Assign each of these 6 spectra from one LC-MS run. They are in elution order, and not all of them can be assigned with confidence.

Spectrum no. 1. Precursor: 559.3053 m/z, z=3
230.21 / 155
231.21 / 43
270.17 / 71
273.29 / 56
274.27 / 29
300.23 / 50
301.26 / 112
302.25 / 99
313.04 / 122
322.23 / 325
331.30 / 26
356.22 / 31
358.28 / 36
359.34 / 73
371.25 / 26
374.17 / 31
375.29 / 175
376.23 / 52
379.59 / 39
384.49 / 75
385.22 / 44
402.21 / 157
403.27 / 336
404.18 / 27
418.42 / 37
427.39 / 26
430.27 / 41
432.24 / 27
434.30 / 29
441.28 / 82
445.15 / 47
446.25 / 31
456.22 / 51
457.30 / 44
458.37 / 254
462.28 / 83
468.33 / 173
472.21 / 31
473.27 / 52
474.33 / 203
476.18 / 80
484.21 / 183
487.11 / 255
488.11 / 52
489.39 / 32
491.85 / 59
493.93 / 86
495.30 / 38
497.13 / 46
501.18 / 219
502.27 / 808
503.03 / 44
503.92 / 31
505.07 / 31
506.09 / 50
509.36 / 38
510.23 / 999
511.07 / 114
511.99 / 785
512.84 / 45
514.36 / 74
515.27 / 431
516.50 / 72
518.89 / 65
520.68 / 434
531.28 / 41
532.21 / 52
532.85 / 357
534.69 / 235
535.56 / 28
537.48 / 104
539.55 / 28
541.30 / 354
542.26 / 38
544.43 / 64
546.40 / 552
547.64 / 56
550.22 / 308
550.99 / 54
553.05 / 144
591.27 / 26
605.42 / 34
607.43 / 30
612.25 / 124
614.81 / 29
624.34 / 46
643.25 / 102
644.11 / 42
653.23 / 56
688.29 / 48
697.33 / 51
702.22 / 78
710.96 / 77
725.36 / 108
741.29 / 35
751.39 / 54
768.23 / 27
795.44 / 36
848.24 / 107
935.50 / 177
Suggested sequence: [TMT6plex]-RSTS[Phospho]PIIGSPPVR - 0.85
PTMs: a TMT 6/10/11-plex tag on the N-terminus and phosphorylation on S4
Elemental formula: C67[13C]4H124N20[15N]O23P
Bonds covered: 4 of 12
Protein: Protein PAT1 homolog 1 (PATL1, Q86TB9)
Residues: 176-188
Order taken from the database: R1-S2, T3-S4, P5-I6, G8-R13
Peaks accounted for: 612.25 -> y6, 725.36 -> y7, 935.50 -> y9, 473.27 -> b2, 741.29 -> b4, 532.85 -> b7++, 643.25 -> b4-H3PO4, 322.23 -> b4-H3PO4++, 427.39 -> b6-H3PO4++, 484.21 -> b7-H3PO4++, 546.40 -> a3, 468.33 -> y4 or y9++, 644.11 -> b4-H3PO4 isotope

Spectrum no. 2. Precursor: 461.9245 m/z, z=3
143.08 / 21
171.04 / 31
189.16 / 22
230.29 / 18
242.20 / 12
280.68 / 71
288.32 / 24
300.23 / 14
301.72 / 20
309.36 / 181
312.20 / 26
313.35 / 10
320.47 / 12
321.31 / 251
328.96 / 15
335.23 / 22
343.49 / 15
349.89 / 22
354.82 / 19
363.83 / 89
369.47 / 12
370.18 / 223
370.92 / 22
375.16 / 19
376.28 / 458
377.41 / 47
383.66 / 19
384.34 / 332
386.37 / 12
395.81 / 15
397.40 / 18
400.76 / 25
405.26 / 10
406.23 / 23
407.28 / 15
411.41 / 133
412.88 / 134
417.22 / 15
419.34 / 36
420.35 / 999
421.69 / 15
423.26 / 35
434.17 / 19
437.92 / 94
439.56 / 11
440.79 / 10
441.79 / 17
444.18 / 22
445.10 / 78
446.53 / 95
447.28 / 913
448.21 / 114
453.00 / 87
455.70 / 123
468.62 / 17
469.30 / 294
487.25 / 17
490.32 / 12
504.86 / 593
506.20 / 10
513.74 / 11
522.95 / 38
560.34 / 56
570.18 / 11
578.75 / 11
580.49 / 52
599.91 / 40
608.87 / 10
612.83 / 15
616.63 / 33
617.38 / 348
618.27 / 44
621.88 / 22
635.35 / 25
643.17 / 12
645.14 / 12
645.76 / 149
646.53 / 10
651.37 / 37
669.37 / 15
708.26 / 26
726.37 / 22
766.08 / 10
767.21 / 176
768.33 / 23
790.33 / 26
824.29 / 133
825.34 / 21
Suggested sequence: [TMT6plex]-SSS[Phospho]PVGLAK[TMT6plex] - 0.90
PTMs: a TMT 6/10/11-plex tag on the N-terminus, phosphorylation on S3 and a TMT 6/10/11-plex tag on K9
Elemental formula: C52[13C]8H105N12[15N]2O20P
Bonds covered: 4 of 8
Protein: Eukaryotic translation initiation factor 4E transporter (EIF4ENIF1, Q9NRA8)
Residues: 949-957
Order taken from the database: S1-V5
Peaks accounted for: 376.28 -> y1, 447.28 -> y2, 560.34 -> y3, 280.68 -> y3++, 617.38 -> y4, 309.36 -> y4++, 767.21 -> b5, 384.34 -> b5++, 824.29 -> b6, 412.88 -> b6++, 469.30 -> b7++, 504.86 -> b8++, 669.37 -> b5-H3PO4, 726.37 -> b6-H3PO4, 363.83 -> b6-H3PO4++, 420.35 -> b7-H3PO4++, 455.70 -> b8-H3PO4++, 377.41 -> y1 isotope, 448.21 -> y2 isotope, 618.27 -> y4 isotope, 768.33 -> b5 isotope, 825.34 -> b6 isotope

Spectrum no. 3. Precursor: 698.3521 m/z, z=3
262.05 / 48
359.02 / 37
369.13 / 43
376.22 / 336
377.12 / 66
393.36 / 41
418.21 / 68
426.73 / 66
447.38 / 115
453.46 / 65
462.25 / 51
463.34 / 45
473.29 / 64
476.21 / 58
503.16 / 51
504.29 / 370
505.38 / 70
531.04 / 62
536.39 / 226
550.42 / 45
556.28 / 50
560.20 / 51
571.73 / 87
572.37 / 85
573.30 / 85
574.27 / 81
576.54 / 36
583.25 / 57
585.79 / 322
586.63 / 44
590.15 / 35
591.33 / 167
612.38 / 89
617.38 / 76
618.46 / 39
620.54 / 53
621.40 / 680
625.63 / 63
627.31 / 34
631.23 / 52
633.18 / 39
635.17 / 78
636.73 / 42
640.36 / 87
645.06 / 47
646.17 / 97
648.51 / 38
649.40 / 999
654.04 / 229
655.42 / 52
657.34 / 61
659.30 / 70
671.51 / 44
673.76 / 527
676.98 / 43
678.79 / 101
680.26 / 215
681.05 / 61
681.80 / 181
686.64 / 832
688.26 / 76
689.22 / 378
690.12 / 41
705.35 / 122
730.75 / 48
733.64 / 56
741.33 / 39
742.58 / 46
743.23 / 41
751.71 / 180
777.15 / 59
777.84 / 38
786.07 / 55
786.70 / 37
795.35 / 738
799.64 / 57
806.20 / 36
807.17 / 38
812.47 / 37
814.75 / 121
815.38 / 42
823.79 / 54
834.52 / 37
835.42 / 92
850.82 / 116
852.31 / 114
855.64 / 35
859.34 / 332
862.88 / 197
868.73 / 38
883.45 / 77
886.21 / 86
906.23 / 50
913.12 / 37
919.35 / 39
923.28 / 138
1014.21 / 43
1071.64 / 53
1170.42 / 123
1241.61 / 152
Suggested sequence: [TMT6plex]-YT[Phospho]PSQQGVAFNSGAK[TMT6plex] - 0.75; alternatively [TMT6plex]-Y[Phospho]TPSQQGVAFNSGAK[TMT6plex] - 0.15
Protein: SNW domain-containing protein 1 (SNW1, Q13573)
Residues: 179-193
Peaks accounted for for the leading candidate: 376.22 -> y1, 447.38 -> y2, 504.29 -> y3, 591.33 -> y4, 705.35 -> y5, 852.31 -> y6, 923.28 -> y7, 462.25 -> y7++, 886.21 -> b5, 536.39 -> b7++, 1170.42 -> b8, 585.79 -> b8++, 1241.61 -> b9, 621.40 -> b9++, 795.35 -> b12++, 859.34 -> b14++, 835.42 -> y6-NH3, 476.21 -> b2-H3PO4, 572.37 -> b9-H3PO4++, 612.38 -> b9-H2O++, 646.17 -> b10-H3PO4++, 814.75 -> b13-H2O++, 751.71 -> b11++ or y13-H2O++, 850.82 -> y14++ or b14-H2O++, 377.12 -> y1 isotope, 505.38 -> y3 isotope

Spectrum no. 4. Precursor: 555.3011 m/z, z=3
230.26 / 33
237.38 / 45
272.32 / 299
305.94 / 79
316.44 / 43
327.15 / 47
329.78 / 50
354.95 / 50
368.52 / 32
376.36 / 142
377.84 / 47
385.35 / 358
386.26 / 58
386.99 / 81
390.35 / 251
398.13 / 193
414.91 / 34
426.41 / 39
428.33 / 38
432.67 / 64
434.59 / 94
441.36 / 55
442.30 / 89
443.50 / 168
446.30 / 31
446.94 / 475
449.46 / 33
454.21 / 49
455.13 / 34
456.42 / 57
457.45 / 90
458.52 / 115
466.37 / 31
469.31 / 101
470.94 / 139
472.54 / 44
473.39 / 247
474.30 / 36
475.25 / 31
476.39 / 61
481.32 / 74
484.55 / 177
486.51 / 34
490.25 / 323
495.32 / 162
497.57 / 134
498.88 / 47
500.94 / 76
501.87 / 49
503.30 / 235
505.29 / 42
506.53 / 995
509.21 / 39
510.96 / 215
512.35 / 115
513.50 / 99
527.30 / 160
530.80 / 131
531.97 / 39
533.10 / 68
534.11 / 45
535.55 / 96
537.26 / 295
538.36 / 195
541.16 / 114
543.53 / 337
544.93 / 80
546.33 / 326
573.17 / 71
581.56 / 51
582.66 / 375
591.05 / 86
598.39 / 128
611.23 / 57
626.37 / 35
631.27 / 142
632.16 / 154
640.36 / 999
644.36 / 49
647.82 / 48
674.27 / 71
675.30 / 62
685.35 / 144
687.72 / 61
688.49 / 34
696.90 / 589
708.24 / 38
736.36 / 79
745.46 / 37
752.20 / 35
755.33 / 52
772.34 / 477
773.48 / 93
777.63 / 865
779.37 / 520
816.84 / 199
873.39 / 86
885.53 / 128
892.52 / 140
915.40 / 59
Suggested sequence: [TMT6plex]-TVT[Phospho]PALSSNVLPR - 0.65; alternatively [TMT6plex]-T[Phospho]VTPALSSNVLPR - 0.35
Protein: Endoplasmic reticulum junction formation protein lunapark (LNPK, Q9C0E8)
Residues: 211-223
Peaks accounted for for the leading candidate: 272.32 -> y2, 385.35 -> y3, 484.55 -> y4, 598.39 -> y5, 685.35 -> y6, 772.34 -> y7, 386.99 -> y7++, 885.53 -> y8, 443.50 -> y8++, 527.30 -> y10++, 779.37 -> b5, 892.52 -> b6, 446.94 -> b6++, 490.25 -> b7++, 591.05 -> b9++, 640.36 -> b10++, 696.90 -> b11++, 398.13 -> b6-H3PO4++, 386.26 -> y3 isotope, 773.48 -> y7 isotope

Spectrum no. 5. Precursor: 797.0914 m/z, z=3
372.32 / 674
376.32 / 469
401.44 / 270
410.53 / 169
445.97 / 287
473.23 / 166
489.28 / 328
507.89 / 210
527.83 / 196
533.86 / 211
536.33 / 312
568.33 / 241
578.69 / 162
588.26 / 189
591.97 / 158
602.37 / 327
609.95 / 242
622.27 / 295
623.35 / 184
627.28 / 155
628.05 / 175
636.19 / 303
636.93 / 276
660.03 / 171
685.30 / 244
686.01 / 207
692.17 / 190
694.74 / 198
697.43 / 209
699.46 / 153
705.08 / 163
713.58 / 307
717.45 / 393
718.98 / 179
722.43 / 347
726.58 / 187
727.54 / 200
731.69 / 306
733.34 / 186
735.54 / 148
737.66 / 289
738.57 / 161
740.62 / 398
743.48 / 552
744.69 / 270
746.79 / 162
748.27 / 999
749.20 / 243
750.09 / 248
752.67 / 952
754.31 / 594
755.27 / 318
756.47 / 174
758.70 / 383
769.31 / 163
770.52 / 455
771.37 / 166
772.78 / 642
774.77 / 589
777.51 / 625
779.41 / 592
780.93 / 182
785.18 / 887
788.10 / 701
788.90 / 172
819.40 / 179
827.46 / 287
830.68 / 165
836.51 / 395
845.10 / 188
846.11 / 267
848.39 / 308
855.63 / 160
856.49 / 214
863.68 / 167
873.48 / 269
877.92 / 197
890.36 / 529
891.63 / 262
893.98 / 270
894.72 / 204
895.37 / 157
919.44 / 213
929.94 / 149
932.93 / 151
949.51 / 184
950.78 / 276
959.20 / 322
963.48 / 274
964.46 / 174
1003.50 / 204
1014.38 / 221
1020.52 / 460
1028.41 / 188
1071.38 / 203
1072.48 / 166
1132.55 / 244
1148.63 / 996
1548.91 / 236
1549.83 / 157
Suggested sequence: [TMT6plex]-K[TMT6plex]SS[Phospho]PQSTDTAMDLLK[TMT6plex] - 0.90; alternatively [TMT6plex]-K[TMT6plex]S[Phospho]SPQSTDTAMDLLK[TMT6plex] - 0.10
PTMs: a TMT 6/10/11-plex tag on the N-terminus, a TMT 6/10/11-plex tag on K1, phosphorylation on S3 and a TMT 6/10/11-plex tag on K15
Elemental formula: C91[13C]12H177N21[15N]3O35PS
Bonds covered: 11 of 14
Protein: HMG domain-containing protein 4 (HMGXB4, Q9UGU5)
Residues: 100-114
Order taken from the database: K1-S3, S6-T7
Peaks accounted for for the leading candidate: 376.32 -> y1, 489.28 -> y2, 602.37 -> y3, 717.45 -> y4, 848.39 -> y5, 919.44 -> y6, 1020.52 -> y7, 568.33 -> y8++, 726.58 -> y11++, 774.77 -> y12++, 533.86 -> b5++, 628.05 -> b7++, 685.30 -> b8++, 1003.50 -> y7-NH3, 743.48 -> b3-H3PO4, 372.32 -> b3-H3PO4++, 722.43 -> b10-H3PO4++, 788.10 -> b11-H3PO4++

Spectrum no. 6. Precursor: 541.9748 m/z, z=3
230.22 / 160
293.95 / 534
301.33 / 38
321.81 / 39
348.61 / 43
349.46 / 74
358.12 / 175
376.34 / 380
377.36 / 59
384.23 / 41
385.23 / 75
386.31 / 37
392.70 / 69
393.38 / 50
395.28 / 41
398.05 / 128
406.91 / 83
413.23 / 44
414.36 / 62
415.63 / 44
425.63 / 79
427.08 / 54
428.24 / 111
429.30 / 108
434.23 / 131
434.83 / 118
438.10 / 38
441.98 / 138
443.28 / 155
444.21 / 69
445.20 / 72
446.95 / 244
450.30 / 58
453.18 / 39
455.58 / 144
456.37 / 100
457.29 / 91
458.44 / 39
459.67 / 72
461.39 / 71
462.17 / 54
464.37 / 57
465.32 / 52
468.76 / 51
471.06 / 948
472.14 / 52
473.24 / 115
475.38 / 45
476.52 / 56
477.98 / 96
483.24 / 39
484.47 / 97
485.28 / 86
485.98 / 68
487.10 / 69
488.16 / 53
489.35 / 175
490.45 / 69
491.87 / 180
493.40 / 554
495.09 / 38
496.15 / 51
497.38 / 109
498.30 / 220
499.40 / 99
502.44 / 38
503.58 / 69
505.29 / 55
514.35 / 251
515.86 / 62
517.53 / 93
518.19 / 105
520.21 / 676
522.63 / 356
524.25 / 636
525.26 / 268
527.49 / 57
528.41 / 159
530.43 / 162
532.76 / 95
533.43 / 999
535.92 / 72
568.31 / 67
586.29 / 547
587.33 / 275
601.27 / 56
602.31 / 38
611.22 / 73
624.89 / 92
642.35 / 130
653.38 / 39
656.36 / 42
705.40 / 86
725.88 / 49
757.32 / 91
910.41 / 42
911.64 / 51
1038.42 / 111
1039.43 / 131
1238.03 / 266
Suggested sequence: [TMT6plex]-LLSES[Phospho]AQPLK[TMT6plex] - 0.60; alternatively [TMT6plex]-LLS[Phospho]ESAQPLK[TMT6plex] - 0.40
Protein: Thioredoxin-related transmembrane protein 1 (TMX1, Q9H3N1)
Residues: 224-233
Peaks accounted for for the leading candidate: 376.34 -> y1, 489.35 -> y2, 586.29 -> y3, 293.95 -> y3++, 393.38 -> y5++, 910.41 -> b6, 455.58 -> b6++, 1038.42 -> b7, 520.21 -> b7++, 624.89 -> b9++, 406.91 -> b6-H3PO4++, 446.95 -> b6-H2O++, 471.06 -> b7-H3PO4++, 358.12 -> y1-H2O or y4++, 428.24 -> a2 or y6-H3PO4++, 377.36 -> y1 isotope, 490.45 -> y2 isotope, 587.33 -> y3 isotope

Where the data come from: The sample under study is from Homo sapiens. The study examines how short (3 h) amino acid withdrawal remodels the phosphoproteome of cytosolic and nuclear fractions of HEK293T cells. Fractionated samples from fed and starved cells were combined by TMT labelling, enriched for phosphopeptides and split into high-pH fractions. Sample details: strain: HEK293T; material: cells; extract: phosphopeptide enrichment (Fe-NTA); fraction: 6. Digestion: trypsin. The instrument was Orbitrap Fusion Lumos, and the fragmentation method was CID. Fragment masses are of low resolution, good to about 0.5 m/z.